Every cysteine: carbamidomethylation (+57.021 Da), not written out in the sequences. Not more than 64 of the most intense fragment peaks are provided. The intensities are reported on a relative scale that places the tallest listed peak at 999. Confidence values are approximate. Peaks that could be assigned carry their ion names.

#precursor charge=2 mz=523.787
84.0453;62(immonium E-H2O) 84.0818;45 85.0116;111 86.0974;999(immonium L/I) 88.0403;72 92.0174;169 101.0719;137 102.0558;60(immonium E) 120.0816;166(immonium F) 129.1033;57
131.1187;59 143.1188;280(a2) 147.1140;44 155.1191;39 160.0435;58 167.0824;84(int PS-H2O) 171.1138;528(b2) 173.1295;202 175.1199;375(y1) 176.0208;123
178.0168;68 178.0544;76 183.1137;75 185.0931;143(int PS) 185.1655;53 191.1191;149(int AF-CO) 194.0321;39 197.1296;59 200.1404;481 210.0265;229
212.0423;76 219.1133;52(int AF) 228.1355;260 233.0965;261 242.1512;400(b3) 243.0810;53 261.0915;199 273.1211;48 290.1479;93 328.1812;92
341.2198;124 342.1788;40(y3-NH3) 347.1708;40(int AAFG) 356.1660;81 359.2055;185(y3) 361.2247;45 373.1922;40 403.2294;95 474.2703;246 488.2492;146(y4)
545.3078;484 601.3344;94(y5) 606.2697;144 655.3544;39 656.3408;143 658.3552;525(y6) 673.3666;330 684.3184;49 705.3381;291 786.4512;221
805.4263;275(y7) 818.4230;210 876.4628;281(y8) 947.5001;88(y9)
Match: VAAFGIEPSR, 0.99
Modified residues: none
Molecular formula: C47H75N13O14
Calculated mass: 1045.5556 Da
Bonds covered: 8 of 9
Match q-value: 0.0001
Precursor neutral mass: 1045.559 Da
Order not shown by the fragments: P8-S9
Likely interfering peptide: EMLQAAIDR, charge 2, m/z 523.77; its peaks: 261.0915 (b2); 290.1479 (y2); 403.2294 (y3); 474.2703 (y4); 545.3078 (y5); 673.3666 (y6); 786.4512 (y7)

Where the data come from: Cleaved with trypsin. The measurements were made on Q Exactive.